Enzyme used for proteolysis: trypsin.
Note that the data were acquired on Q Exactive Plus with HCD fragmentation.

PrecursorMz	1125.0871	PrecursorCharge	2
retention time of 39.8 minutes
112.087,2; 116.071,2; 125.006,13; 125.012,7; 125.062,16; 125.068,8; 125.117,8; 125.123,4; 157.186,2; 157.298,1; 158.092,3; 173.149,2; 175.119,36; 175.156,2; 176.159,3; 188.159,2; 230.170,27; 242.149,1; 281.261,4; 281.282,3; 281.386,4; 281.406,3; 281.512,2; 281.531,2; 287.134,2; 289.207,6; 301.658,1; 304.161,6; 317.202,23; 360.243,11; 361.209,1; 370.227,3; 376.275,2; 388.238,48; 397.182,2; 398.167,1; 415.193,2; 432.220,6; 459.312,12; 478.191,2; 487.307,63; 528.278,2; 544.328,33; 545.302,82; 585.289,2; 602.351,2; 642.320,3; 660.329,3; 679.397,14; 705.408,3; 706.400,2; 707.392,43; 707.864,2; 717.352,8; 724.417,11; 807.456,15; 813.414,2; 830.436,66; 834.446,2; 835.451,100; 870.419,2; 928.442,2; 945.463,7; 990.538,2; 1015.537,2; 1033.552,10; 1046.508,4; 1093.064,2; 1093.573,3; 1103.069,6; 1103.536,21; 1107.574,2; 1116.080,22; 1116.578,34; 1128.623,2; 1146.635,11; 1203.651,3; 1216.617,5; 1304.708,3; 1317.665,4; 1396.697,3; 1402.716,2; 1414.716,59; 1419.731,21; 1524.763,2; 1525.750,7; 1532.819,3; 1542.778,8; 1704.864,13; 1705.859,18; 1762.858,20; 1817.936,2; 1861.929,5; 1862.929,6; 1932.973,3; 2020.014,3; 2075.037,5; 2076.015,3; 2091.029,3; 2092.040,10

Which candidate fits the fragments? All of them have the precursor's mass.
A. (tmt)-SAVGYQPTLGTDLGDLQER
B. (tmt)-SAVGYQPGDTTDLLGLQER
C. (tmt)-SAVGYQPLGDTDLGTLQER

Answer: A ((tmt)-SAVGYQPTLGTDLGDLQER). b and y ions matched: 33 for A, 21 for B and 21 for C.

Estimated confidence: almost certain
Peaks accounted for: 112.087 (immonium R-NH3), 158.092 (y1-NH3), 175.119 (y1), 230.170 (cleaved tag), 242.149 (internal LQ), 287.134 (y2-NH3), 289.207 (a1), 304.161 (y2), 317.202 (b1), 360.243 (a2), 370.227 (b2-H2O), 388.238 (b2), 415.193 (y3-NH3), 432.220 (y3), 459.312 (a3), 487.307 (b3), 528.278 (y4-NH3), 544.328 (b4), 545.302 (y4), 585.289 (internal PTLGTD), 642.320 (y5-H2O), 660.329 (y5), 679.397 (a5), 707.392 (b5), 707.864 (y13++), 717.352 (y6), 807.456 (a6), 813.414 (y7-NH3), 830.436 (y7), 835.451 (b6), 928.442 (y8-NH3), 945.463 (y8), 1015.537 (b8-H2O), 1033.552 (b8), 1046.508 (y9), 1103.536 (y10), 1116.080 (p-H2O++), 1116.578 (p-NH3++), 1128.623 (b9-H2O), 1146.635 (b9), 1203.651 (b10), 1216.617 (y11), 1304.708 (b11), 1317.665 (y12), 1396.697 (y13-H2O), 1402.716 (b12-NH3), 1414.716 (y13), 1419.731 (b12), 1524.763 (y14-H2O), 1525.750 (y14-NH3), 1532.819 (b13), 1542.778 (y14), 1704.864 (b15), 1705.859 (b15 isotope), 1762.858 (y16), 1817.936 (b16), 1861.929 (y17), 1862.929 (y17 isotope), 1932.973 (y18), 2075.037 (b18)